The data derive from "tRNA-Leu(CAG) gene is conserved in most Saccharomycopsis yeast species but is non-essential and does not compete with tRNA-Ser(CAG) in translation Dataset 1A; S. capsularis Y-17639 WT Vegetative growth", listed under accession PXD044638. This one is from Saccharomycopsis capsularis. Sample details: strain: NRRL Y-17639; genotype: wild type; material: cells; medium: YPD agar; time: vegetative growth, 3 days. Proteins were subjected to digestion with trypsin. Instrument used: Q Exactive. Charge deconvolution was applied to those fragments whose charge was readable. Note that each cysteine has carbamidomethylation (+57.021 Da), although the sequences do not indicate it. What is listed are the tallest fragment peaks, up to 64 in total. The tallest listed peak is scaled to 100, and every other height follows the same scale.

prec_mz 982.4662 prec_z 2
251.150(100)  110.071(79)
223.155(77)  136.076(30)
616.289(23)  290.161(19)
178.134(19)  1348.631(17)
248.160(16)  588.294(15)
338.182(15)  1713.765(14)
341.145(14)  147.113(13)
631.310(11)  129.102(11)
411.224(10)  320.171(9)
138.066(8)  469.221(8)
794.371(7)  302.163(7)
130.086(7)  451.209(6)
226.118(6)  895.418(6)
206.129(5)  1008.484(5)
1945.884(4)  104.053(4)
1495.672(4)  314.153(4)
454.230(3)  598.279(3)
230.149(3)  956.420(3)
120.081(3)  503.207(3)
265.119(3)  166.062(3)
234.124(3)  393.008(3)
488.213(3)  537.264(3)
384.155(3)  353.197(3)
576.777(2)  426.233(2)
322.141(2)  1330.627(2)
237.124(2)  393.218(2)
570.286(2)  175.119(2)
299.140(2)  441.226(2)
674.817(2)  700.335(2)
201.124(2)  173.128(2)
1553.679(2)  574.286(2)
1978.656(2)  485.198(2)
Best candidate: HLSMFPQDLTYGYYTK
Probability: 99%
Modified residues: none; Formula: C92H130N20O26S; Calculated monoisotopic mass: 1962.9186 Da; Precursor mass error: -0.4 ppm; Intensity explained: 84%; Cleavages seen: 12 of 15; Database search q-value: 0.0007; Measured neutral mass: 1962.918 Da
Labelled peaks: 104.053 [imm M] | 110.071 [imm H] | 120.081 [imm F] | 129.102 [y(1)-H2O] | 130.086 [y(1)-NH3] | 136.076 [imm Y] | 147.113 [y(1)] | 173.128 [internal LS-CO] | 201.124 [internal LS] | 223.155 [a(2)] | 226.118 [internal PQ] | 230.149 [y(2)-H2O] | 237.124 [internal TY-CO] | 248.160 [y(2)] | 251.150 [b(2)] | 265.119 [internal TY] | 320.171 [b(3)-H2O] | 322.141 [internal TYG] | 338.182 [b(3)] | 341.145 [internal PQD] | 384.155 [internal YGY] | 393.218 [y(3)-H2O] | 411.224 [y(3)] | 441.226 [a(4)] | 451.209 [b(4)-H2O] | 454.230 [internal PQDL] | 469.221 [b(4)] | 485.198 [internal TYGY] | 488.213 [internal FPQD] | 574.286 [y(4)] | 576.777 [b(10)-H2O^2] | 588.294 [a(5)] | 598.279 [b(5)-H2O] | 616.289 [b(5)] | 631.310 [y(5)] | 674.817 [y(11)^2] | 794.371 [y(6)] | 895.418 [y(7)] | 956.420 [b(8)] | 1330.627 [y(11)-H2O] | 1348.631 [y(11)] | 1713.765 [y(14)]